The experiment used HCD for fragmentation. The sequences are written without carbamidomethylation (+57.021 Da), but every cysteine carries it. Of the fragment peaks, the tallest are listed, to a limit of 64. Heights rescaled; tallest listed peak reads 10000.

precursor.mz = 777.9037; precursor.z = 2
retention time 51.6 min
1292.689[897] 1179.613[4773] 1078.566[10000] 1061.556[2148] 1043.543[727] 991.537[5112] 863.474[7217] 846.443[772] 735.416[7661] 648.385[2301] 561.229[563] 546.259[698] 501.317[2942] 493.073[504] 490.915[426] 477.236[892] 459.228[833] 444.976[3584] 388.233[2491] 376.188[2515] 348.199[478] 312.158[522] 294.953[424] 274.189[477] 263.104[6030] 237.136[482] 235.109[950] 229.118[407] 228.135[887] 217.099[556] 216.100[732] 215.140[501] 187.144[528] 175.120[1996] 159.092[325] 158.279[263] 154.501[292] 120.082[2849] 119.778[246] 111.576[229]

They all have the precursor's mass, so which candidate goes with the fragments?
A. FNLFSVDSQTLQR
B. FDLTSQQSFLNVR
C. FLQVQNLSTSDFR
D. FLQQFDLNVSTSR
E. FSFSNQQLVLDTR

B; FDLTSQQSFLNVR. b and y ion matches: 1 for A, 14 for B, 1 for C, 1 for D and 2 for E.

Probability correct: 99%
Peak annotations: 120.082 [imm F] | 175.120 [y_1] | 187.144 [int(LT-CO)] | 215.140 [int(LT)] | 216.100 [int(SQ)] | 228.135 [int(LN)] | 229.118 [int(DL)] | 235.109 [a_2] | 263.104 [b_2] | 274.189 [y_2] | 376.188 [b_3] | 388.233 [y_3] | 459.228 [b_4-H2O] | 477.236 [b_4] | 501.317 [y_4] | 546.259 [b_5-H2O] | 648.385 [y_5] | 735.416 [y_6] | 846.443 [y_7-NH3] | 863.474 [y_7] | 991.537 [y_8] | 1078.566 [y_9] | 1179.613 [y_10] | 1292.689 [y_11]